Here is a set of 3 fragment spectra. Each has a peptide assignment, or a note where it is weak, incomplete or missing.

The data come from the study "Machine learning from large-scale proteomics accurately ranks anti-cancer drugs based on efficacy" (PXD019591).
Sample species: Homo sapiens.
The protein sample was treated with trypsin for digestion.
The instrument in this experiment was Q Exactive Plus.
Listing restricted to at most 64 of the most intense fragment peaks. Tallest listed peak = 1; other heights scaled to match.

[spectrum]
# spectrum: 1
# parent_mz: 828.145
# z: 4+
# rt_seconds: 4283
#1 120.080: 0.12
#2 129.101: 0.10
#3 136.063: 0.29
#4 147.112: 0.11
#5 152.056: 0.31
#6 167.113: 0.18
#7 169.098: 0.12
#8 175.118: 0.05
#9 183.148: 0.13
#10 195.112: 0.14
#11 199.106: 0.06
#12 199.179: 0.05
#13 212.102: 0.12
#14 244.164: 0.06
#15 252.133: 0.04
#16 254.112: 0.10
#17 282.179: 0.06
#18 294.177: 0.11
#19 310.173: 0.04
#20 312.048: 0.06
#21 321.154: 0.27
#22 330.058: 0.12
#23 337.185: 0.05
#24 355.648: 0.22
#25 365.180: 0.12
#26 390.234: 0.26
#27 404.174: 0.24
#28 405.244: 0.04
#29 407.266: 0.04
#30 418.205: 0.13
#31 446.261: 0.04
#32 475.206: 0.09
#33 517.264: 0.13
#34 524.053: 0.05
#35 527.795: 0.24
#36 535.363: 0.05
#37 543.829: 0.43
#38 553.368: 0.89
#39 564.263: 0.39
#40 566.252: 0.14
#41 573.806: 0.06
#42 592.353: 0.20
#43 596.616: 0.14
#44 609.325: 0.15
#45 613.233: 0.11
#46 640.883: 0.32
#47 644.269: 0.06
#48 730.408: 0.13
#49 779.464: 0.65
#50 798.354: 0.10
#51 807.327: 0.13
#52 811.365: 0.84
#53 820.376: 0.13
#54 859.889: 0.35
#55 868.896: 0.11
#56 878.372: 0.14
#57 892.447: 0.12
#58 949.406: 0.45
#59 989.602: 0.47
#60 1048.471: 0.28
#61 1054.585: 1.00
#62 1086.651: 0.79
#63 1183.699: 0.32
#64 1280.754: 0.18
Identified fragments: 147.112 -> y1 +K, 553.368 -> y5, 779.464 -> y7 +PE, 390.234 -> y7++, 989.602 -> y9 +PL, 1086.651 -> y10 +P, 543.829 -> y10++, 1183.699 -> y11 +P, 592.353 -> y11++, 1280.754 -> y12 +P, 640.883 -> y12++, 807.327 -> b7, 878.372 -> b8 +A, 949.406 -> b9 +A, 1048.471 -> b10 +V, 129.101 -> y1-H2O, 195.112 -> PP internal, 252.133 -> PPG internal, 294.177 -> PPV internal, 405.244 -> PPPL internal, 407.266 -> PPVL internal, 613.233 -> PPGS[+79.9663]PP internal, 644.269 -> PLC[+57.0215]SAD internal
Peptide: YPLC[+57.0215]SADAAVSTT[+79.9663]PPGS[+79.9663]PPPPPPLPEPPVLK
Chance of being right: 0.60
Other candidates: YPLC[+57.0215]SADAAVST[+79.9663]TPPGS[+79.9663]PPPPPPLPEPPVLK (confidence 0.10); YPLC[+57.0215]SADAAVS[+79.9663]TTPPGS[+79.9663]PPPPPPLPEPPVLK (confidence 0.05); YPLC[+57.0215]SADAAVST[+79.9663]T[+79.9663]PPGSPPPPPPLPEPPVLK (confidence 0.05); another sequence or form (confidence 0.20)
Positional isomers that this scan does not fully resolve.

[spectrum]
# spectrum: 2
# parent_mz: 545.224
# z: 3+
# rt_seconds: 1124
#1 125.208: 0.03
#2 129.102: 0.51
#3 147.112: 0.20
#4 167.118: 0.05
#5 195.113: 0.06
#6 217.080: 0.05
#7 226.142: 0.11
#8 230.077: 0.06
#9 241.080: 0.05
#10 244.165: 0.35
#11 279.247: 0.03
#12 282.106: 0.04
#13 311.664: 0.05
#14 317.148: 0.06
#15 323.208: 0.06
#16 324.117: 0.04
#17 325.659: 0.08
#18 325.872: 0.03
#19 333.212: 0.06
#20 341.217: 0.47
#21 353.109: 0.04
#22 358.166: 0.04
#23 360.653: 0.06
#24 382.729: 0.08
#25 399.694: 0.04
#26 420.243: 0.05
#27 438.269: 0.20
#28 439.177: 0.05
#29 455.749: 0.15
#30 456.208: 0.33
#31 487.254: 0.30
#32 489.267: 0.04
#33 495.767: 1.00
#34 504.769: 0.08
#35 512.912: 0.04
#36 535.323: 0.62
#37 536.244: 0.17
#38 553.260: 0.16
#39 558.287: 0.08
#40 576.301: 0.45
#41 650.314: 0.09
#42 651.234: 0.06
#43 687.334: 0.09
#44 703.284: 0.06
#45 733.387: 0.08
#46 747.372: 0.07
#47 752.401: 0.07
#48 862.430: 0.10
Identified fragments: 147.112 -> y1 +K, 333.212 -> y3 +SV, 420.243 -> y4 +S, 230.077 -> b2 +ND, 358.166 -> b3 +K, 703.284 -> b6 +SEE, 651.234 -> b11++, 129.102 -> y1-H2O, 489.267 -> y5-H3PO4, 576.301 -> y6-H3PO4
Peptide: NDKSEEEQSS[+79.9663]SSVK
Chance of being right: 0.55
Other candidates: NDKSEEEQS[+79.9663]SSSVK (confidence 0.30); another sequence or form (confidence 0.15)
Positional isomers that this scan does not fully resolve.

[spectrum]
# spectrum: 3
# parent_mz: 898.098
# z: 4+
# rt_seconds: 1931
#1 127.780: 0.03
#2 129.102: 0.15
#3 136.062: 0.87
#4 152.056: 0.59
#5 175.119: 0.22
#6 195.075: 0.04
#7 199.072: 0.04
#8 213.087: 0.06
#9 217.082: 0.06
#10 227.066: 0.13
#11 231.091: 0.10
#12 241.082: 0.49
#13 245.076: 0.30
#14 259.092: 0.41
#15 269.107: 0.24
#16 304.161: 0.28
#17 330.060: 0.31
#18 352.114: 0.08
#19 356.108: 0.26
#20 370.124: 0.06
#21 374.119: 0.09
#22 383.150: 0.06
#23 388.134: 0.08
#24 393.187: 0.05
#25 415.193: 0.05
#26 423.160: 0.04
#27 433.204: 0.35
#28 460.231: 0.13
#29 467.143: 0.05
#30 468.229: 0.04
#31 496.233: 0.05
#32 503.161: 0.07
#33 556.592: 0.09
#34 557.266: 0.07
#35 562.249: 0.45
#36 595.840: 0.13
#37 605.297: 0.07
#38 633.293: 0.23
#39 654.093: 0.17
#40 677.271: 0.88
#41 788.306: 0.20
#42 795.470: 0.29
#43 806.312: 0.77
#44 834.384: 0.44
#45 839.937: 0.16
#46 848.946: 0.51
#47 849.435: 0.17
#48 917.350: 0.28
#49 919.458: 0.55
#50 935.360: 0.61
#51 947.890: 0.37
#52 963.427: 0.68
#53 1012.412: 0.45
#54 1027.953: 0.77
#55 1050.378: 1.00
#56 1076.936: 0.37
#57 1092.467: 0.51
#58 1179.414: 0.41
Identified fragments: 175.119 -> y1 +R, 304.161 -> y2 +E, 433.204 -> y3 +E, 562.249 -> y4 +E, 677.271 -> y5 +D, 806.312 -> y6 +E, 935.360 -> y7 +E, 1050.378 -> y8 +D, 1179.414 -> y9 +E, 269.107 -> b2 +MH, 383.150 -> b3 +N, 496.233 -> b4 +L, 633.293 -> b5 +H, 919.458 -> b8 +GTK, 460.231 -> b8++, 947.890 -> b17++, 1012.412 -> b18++ +E, 1076.936 -> b19++ +E, 415.193 -> y3-H2O, 788.306 -> y6-H2O, 917.350 -> y7-H2O, 834.384 -> b16-H3PO4++, 963.427 -> b18-H3PO4++, 1027.953 -> b19-H3PO4++, 1092.467 -> b20-H3PO4++, 605.297 -> a5, 217.082 -> DE-CO internal, 227.066 -> DE-H2O internal, 241.082 -> EE-H2O internal, 245.076 -> DE internal, 259.092 -> EE internal, 356.108 -> DEE-H2O internal, 370.124 -> EEE-H2O internal, 374.119 -> DEE internal, 388.134 -> EEE internal, 503.161 -> DEEE internal
Peptide: MHNLHGTKPPPS[+79.9663]EGSDEEEEEEDEEDEEER
Chance of being right: 0.50
Other candidates: MHNLHGTKPPPSEGS[+79.9663]DEEEEEEDEEDEEER (confidence 0.45)
Positional isomers that this scan does not fully resolve.